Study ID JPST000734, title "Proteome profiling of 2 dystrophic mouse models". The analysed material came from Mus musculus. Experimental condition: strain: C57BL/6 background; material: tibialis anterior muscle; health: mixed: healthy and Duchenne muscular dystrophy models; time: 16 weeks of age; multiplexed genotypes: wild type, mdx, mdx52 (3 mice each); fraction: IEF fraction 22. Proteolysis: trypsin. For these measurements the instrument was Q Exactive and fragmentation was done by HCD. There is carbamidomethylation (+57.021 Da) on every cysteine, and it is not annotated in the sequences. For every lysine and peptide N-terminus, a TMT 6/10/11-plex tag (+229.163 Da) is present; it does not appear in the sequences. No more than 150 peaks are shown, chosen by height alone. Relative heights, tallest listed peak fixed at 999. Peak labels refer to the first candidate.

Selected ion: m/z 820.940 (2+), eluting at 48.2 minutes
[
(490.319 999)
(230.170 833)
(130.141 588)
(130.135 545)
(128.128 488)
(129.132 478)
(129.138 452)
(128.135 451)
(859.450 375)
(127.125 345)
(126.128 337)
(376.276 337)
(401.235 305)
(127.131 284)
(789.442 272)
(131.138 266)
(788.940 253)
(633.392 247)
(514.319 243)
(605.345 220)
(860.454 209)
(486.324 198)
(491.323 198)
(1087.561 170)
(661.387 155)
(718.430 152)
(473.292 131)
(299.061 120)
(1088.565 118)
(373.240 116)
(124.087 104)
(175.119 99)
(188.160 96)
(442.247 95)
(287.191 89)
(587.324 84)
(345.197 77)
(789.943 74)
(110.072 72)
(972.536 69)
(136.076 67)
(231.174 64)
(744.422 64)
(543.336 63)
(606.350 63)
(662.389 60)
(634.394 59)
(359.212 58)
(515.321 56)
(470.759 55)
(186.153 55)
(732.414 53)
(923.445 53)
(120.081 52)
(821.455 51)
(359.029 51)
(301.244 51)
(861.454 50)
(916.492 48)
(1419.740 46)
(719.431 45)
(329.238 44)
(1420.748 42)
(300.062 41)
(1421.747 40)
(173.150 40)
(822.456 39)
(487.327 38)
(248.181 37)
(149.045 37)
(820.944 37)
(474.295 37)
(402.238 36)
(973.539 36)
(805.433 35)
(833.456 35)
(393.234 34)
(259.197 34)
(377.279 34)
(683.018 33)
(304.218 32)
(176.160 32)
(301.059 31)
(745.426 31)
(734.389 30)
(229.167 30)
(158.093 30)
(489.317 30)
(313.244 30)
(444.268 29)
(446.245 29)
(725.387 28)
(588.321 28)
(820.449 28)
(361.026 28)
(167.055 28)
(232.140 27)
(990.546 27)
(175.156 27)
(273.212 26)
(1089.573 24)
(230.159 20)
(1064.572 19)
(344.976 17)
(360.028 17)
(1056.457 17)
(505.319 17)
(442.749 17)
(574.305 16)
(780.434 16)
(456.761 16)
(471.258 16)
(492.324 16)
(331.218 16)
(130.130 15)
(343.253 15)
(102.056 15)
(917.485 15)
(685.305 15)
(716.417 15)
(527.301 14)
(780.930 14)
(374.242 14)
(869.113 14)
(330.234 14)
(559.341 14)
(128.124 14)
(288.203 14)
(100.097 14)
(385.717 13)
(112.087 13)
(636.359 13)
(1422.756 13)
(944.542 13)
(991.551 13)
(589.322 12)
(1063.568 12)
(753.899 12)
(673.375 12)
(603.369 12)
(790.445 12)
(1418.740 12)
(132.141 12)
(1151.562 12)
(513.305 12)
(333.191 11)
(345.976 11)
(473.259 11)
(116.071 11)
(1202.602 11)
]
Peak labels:
376.276	y1 +K
490.319	y2 +N
605.345	y3 +N[Deamidated]
718.430	y4 +I
833.456	y5 +D
287.191	b1 +G
401.235	b2 +N
514.319	b3 +L
661.387	b4 +F
923.445	b6 +M[Oxidation]D
1151.562	b8 +IN[Deamidated]
473.292	y2-17
916.492	y6-64
1063.568	y7-64
744.422	b5-64
859.450	b6-64
972.536	b7-64
1087.561	b8-64
259.197	a1
373.240	a2
486.324	a3
633.392	a4
788.940	precursor-64^2+
820.944	precursor^2+
120.081	F immonium
230.170	whole tag
126.128	reporter ion
127.125	reporter ion
127.131	reporter ion
128.124	reporter ion
128.128	reporter ion
128.135	reporter ion
129.132	reporter ion
129.138	reporter ion
130.130	reporter ion
130.135	reporter ion
130.141	reporter ion
131.138	reporter ion
132.141	reporter ion M+1
231.174	whole tag M+1
374.242	a2 M+1
377.279	y1 M+1
402.238	b2 M+1
474.295	y2-17 M+1
487.327	a3 M+1
491.323	y2 M+1
492.324	y2 M+2
515.321	b3 M+1
606.350	y3 M+1
634.394	a4 M+1
662.389	b4 M+1
719.431	y4 M+1
745.426	b5-64 M+1
789.442	precursor-64^2+ M+1
789.943	precursor-64^2+ M+2
790.445	precursor-64^2+ M+3
860.454	b6-64 M+1
861.454	b6-64 M+2
973.539	b7-64 M+1
1088.565	b8-64 M+1
1089.573	b8-64 M+2
Candidates:
1. GNLFM[Oxidation]DIN[Deamidated]NK | 99%
Modifications: oxidation on M5 and deamidation on N8 | Chemical formula: C66[13C]8H119N15[15N]2O22S | Theoretical neutral mass: 1639.8645 Da | Intensity explained: 79% | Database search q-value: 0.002 | Source protein: Kininogen-1 (Kng1, O08677) | Species: Mus musculus | Neutral mass: 1639.865 Da | Residues whose order the peaks leave open: none